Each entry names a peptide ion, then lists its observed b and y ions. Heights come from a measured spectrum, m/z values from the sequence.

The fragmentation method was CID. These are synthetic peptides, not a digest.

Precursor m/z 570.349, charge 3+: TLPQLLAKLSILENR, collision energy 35
175.119 1 y1
215.139 6 b2
266.148 1 y4++
289.162 1 y2
312.192 1 b3
322.690 1 y5++
366.206 1 y6++
418.204 9 y3
422.748 1 y7++
433.279 2 b8++
440.250 1 b4
486.795 1 y8++
489.821 4 b9++
522.314 3 y9++
531.289 10 y4
533.337 7 b10++
553.334 2 b5
578.856 1 y10++
589.879 4 b11++
635.398 1 y11++
644.373 4 y5
646.421 9 b12++
666.419 2 b6
699.427 1 y12++
710.942 1 b13++
731.405 4 y6
737.456 2 b7
747.954 100 y13++
767.964 1 b14++
804.496 1 y14++
844.489 1 y7
865.551 1 b8
972.584 1 y8
978.635 1 b9
1043.621 1 y9
1065.667 1 b10
1178.751 1 b11
1291.835 1 b12

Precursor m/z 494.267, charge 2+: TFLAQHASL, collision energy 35
214.119 1 y4++
219.134 5 y2
249.123 41 b2
278.148 1 y5++
290.171 1 y3
349.685 1 b6++
362.207 16 b3
370.208 9 y7++
385.203 2 b7++
427.230 7 y4
428.719 17 b8++
433.245 7 b4
443.743 3 y8++
555.289 11 y5
561.303 3 b5
626.326 44 y6
698.362 3 b6
739.410 100 y7
769.399 10 b7
856.431 14 b8
886.478 1 y8

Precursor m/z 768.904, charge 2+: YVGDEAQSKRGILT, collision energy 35
233.150 1 y2
263.139 11 b2
320.160 3 b3
346.234 1 y3
403.255 1 y4
435.187 13 b4
451.775 1 y8++
487.293 5 y9++
551.814 55 y10++
559.356 22 y5
564.230 12 b5
567.781 4 b10++
596.291 2 b11++
609.328 7 y11++
635.267 7 b6
637.839 83 y12++
652.833 48 b12++
687.373 30 y13++
687.451 30 y6
709.375 100 b13++
774.483 17 y7
850.358 3 b8
902.542 20 y8
973.579 30 y9
978.453 4 b9
1102.621 25 y10
1134.554 8 b10
1191.575 1 b11
1217.648 3 y11
1274.670 25 y12
1304.659 4 b12
1417.743 1 b13

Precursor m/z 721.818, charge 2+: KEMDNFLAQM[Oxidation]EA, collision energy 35
219.098 3 y2
258.145 2 b2
366.133 33 y3
383.165 1 b6++
389.185 6 b3
475.226 1 b8++
494.192 34 y4
504.212 10 b4
539.255 2 b9++
565.229 58 y5
612.773 16 b10++
618.255 8 b5
677.294 79 b11++
678.313 38 y6
765.324 32 b6
825.381 14 y7
878.408 100 b7
939.424 8 y8
949.445 81 b8
1054.451 6 y9
1077.503 58 b9
1185.491 3 y10
1224.539 19 b10
1314.534 1 y11
1353.581 1 b11

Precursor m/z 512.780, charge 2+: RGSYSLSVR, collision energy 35
175.119 55 y1
214.130 2 b2
274.187 9 y2
276.132 4 b5++
301.162 3 b3
332.674 1 b6++
361.219 8 y3
362.703 2 y6++
376.190 6 b7++
406.219 2 y7++
425.725 1 b8++
434.730 2 y8++
464.225 8 b4
474.303 18 y4
551.257 15 b5
561.336 14 y5
664.341 51 b6
724.399 13 y6
751.373 71 b7
811.431 22 y7
850.442 100 b8
868.452 84 y8

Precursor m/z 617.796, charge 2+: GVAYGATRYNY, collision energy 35
182.081 3 y1
228.134 15 b3
296.124 27 y2
388.706 2 b8++
391.198 22 b4
422.701 1 y7++
448.219 9 b5
459.187 40 y3
470.238 3 b9++
504.233 50 y8++
519.256 21 b6
527.259 100 b10++
539.751 56 y9++
589.285 3 y10++
716.336 45 y5
776.405 70 b8
787.373 22 y6
844.395 95 y7
939.468 71 b9
1007.458 28 y8
1053.511 21 b10
1078.495 14 y9

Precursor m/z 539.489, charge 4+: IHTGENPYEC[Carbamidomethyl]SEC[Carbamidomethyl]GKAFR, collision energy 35
197.116 1 y3++
205.113 1 b4++
251.150 1 b2
261.163 1 y4++
269.635 1 b5++
289.674 1 y5++
289.810 1 y7+++
318.820 1 y8+++
322.187 1 y2
326.656 2 b6++
352.198 1 b3
369.689 1 y6++
372.164 3 y9+++
375.182 11 b7++
393.224 1 y3
409.219 2 b4
415.178 5 y10+++
434.211 10 y7++
456.714 23 b8++
477.727 5 y8++
501.883 56 y12+++
521.235 24 b9++
521.319 24 y4
557.742 40 y9++
578.341 1 y5
582.912 1 y14+++
601.251 4 b10++
601.919 1 y15+++
611.923 1 b16+++
622.263 100 y10++
635.602 8 y16+++
644.767 1 b11++
652.305 19 b6
660.945 1 b17+++
681.288 1 y17+++
703.795 11 y11++
709.288 1 b12++
738.372 1 y6
749.358 1 b7
752.321 7 y12++
789.303 1 b13++
867.414 1 y7
902.375 1 y15++
912.421 2 b8
954.446 1 y8
990.914 1 b17++
1041.464 1 b9

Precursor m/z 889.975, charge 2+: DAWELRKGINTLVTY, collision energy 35
283.129 13 y2
373.151 34 b3
382.197 6 y3
450.240 2 b7++
478.751 4 b8++
495.281 4 y4
502.193 53 b4
504.790 3 y9++
535.293 8 b9++
582.840 8 y10++
592.315 19 b10++
596.329 8 y5
615.277 24 b5
639.382 17 y11++
642.838 23 b11++
699.380 46 b12++
703.904 22 y12++
710.372 10 y6
771.378 100 b6
796.943 16 y13++
799.438 94 b14++
823.456 25 y7
880.477 3 y8
899.473 73 b7
956.495 33 b8
1008.572 39 y9
1069.579 92 b9
1164.674 28 y10
1183.622 47 b10
1277.758 23 y11
1284.670 21 b11
1397.754 23 b12
1406.800 9 y12
1496.822 14 b13
1592.880 1 y13
1597.870 1 b14

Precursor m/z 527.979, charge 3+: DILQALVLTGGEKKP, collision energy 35
186.634 1 y3++
229.118 9 b2
244.166 1 y2
251.155 1 y4++
308.177 1 y6++
342.202 3 b3
358.701 1 y7++
372.261 1 y3
415.243 4 y8++
464.777 2 y9++
470.261 3 b4
501.303 3 y4
521.319 3 y10++
541.298 1 b5
556.837 9 y11++
558.325 1 y5
615.346 1 y6
620.867 23 y12++
654.382 1 b6
669.885 2 b13++
677.409 100 y13++
716.394 1 y7
733.932 2 b14++
733.951 2 y14++
753.451 1 b7
829.478 1 y8
866.535 1 b8
928.546 1 y9
967.582 1 b9
1024.604 1 b10
1081.625 1 b11
1112.667 1 y11
1210.668 1 b12
1338.763 1 b13